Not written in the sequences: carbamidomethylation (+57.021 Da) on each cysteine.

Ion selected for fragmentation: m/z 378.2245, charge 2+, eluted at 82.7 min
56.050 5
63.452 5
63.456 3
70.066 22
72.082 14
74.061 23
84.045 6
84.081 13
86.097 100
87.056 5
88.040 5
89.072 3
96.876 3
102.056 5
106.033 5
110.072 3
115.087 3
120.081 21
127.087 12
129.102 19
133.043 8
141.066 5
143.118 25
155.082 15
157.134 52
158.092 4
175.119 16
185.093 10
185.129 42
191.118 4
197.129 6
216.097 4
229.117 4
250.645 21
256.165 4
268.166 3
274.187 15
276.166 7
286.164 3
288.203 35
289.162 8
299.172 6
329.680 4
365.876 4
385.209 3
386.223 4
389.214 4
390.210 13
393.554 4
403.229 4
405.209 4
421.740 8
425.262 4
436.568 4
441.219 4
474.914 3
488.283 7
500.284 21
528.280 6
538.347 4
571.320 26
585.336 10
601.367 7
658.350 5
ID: ALAPDLR (good, 90%)
Mods: none | Residues the ladder does not order: A1-L2
Marked peaks: 175.119 -> y1; 288.203 -> y2; 403.229 -> y3; 500.284 -> y4; 250.645 -> y4^2; 571.320 -> y5; 286.164 -> y5^2; 185.129 -> b2; 256.165 -> b3; 158.092 -> y1-17; 157.134 -> a2; 229.117 -> internal DL; 70.066 -> imm. P; 86.097 -> imm. L/I; 88.040 -> imm. D

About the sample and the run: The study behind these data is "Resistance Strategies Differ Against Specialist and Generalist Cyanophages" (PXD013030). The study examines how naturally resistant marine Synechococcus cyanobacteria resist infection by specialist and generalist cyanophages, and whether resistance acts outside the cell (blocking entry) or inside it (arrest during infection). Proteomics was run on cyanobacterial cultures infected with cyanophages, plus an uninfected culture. Sample conditions: organism: Synechococcus; treatment: cyanophage infection. The peptides come from proteins digested with trypsin. Instrument: Q Exactive (fragmentation by HCD).